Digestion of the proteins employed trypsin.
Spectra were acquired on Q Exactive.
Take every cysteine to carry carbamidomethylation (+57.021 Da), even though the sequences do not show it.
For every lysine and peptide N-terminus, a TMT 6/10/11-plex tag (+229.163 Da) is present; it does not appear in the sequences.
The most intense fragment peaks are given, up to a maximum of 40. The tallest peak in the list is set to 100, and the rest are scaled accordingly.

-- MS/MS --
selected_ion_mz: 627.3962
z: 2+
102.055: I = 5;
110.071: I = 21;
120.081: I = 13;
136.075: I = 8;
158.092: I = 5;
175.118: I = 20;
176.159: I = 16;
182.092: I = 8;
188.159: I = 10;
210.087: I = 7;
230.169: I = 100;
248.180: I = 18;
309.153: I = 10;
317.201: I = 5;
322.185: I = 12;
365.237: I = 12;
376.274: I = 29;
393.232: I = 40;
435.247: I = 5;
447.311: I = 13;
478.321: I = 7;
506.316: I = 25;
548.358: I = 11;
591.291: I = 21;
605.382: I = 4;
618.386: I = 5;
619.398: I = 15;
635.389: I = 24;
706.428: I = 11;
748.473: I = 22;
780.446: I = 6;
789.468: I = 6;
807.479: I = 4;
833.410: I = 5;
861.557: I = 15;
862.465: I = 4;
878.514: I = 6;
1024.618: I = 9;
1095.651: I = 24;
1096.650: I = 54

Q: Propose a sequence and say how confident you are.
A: YILSTAK - 99%

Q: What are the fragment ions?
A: 230.169: tag ion | 393.232: b1 | 376.274: y1 | 506.316: b2 | 635.389: y4 | 748.473: y5 | 861.557: y6 | 619.398: b3 | 447.311: y2 | 365.237: a1 | 548.358: y3 | 706.428: b4 | 136.075: Imm-Y | 478.321: a2 | 789.468: b5-H2O | 878.514: b6 | 618.386: parent-H2O(2+) | 807.479: b5

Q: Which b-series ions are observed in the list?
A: b1, b2, b3, b4, b5 and b6.

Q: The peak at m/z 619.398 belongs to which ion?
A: The ion b3 gives the peak at m/z 619.398; it corresponds to the first 3 residues (YIL), charge 1+.

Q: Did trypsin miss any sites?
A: Missed cleavages: none.